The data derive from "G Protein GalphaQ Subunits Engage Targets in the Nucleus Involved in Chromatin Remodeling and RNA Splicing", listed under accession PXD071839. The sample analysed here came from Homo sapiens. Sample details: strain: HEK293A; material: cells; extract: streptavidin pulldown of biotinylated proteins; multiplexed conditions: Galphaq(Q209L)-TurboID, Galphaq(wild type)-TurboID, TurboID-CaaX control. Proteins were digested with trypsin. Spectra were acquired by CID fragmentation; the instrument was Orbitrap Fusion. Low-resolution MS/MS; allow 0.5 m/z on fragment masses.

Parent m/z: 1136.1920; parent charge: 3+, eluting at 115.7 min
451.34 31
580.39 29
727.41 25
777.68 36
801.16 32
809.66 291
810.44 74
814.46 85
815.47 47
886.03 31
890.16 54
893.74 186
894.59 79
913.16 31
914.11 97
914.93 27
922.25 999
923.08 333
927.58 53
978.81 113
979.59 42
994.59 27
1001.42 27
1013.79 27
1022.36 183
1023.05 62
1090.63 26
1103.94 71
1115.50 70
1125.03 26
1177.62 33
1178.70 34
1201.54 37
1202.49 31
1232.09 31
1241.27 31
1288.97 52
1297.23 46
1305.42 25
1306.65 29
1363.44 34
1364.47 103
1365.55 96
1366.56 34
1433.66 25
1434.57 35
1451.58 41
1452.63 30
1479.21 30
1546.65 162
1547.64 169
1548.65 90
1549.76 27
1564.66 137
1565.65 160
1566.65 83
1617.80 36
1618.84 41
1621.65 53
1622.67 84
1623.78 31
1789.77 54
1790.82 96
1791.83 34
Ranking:
* NSMHVDMADEAYSIGPAPSQQSYLSM(+15.99)EK(+304.21), very strong
Monoisotopic mass: 3405.5488 Da
Mass error: +1.6 ppm
Share of listed intensity explained: 63%
Bonds covered: 14 of 27
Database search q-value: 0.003
Taxon: Homo sapiens
Precursor neutral mass: 3405.554 Da
Residues the ladder does not order: N1-D9, E10-A11, P16-A17, P18-Q21
Explained peaks: y(14)(2+) 922.25, y(11)(2+) 809.66, y(13)(2+) 893.74, y(16)(2+) 1022.36, b(14)-NH3 1547.64, b(14)-H2O 1546.65, b(14) M+1 1565.65, b(14) 1564.66, b(12) 1364.47, b(12) M+1 1365.55, b(14)-NH3 M+1 1548.65, y(4) 814.46, b(21)(2+) 1115.50, b(17) 1789.77, y(5) 927.58, b(15) 1621.65, y(11) M+1 1618.84, b(13) 1451.58, b(11) 1201.54, y(11) 1617.80, b(13)-NH3 1434.57, y(7) 1177.62, b(11) M+1 1202.49, y(1) 451.34, b(13) M+1 1452.63, y(2) 580.39, b(9) 1001.42, y(6) 1090.63, y(3) 727.41